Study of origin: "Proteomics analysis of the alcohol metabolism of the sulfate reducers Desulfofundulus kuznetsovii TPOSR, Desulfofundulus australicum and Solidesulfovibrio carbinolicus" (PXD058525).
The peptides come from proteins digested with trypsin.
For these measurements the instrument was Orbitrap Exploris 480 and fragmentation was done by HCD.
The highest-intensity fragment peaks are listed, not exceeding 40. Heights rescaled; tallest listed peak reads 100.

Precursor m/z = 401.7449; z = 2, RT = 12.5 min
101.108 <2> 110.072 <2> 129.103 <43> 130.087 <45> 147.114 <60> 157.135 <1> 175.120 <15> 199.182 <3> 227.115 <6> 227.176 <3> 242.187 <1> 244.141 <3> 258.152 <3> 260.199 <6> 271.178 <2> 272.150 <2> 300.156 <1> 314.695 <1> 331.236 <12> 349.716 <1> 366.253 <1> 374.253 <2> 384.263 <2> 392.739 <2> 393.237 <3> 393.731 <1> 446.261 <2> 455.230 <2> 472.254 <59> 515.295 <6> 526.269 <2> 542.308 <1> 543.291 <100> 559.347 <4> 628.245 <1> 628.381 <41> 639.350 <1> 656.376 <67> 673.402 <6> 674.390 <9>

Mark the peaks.
y1 +K	147.114
y2 +L	260.199
y3 +A	331.236
y4 +D	446.261
y5 +L	559.347
b2 +SR	244.141
b4 +LD	472.254
b5 +A	543.291
b5 2+	272.150
b6 +L	656.376
y1-H2O	129.103
y1-NH3	130.087
y2-H2O	242.187
y6-NH3 2+	349.716
b2-NH3	227.115
b4-NH3	455.230
b5-NH3	526.269
b6-NH3	639.350
a5	515.295
a6	628.381
prec-H2O 2+	392.739
internal LDA	300.156
imm K	101.108

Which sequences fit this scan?
1. SRLDALK	0.99

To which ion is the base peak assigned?
What appears at m/z 543.291 is b5, namely the first 5 residues (SRLDA), charge 1+.